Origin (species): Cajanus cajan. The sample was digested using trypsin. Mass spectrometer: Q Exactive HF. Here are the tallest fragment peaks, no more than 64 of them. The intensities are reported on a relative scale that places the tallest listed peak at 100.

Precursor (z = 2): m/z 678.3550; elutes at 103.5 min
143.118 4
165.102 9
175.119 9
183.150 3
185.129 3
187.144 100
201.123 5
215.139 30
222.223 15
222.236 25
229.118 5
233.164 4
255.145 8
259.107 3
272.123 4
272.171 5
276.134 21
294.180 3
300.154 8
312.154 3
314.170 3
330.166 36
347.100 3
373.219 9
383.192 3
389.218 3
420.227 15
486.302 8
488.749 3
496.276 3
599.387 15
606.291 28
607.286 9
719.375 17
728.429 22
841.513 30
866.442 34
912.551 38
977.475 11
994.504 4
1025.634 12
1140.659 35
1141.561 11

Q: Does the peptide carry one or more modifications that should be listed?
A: Affirmative: carbamidomethylation on C9.

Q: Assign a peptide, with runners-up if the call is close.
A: TLFQFLGEC(+57.02)LK
Confidence: 99%

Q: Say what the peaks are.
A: 187.144 [a2]; 215.139 [b2]; 276.134 [int(FQ)]; 300.154 [int(LGE)]; 347.100 [int(GEC(+57.02))]; 389.218 [int(LFQ)]; 420.227 [y3]; 488.749 [y8-H2O++]; 606.291 [y5]; 719.375 [y6]; 866.442 [y7]; 977.475 [y8-NH3]; 994.504 [y8]; 1141.561 [y9]
Apparently also in the isolation window: TLDIALELITPR [z=2] - 175.119 [y1]; 272.171 [y2]; 330.166 [b3]; 373.219 [y3]; 486.302 [y4]; 599.387 [y5]; 728.429 [y6]; 841.513 [y7]; 912.551 [y8]; 1025.634 [y9]; 1140.659 [y10]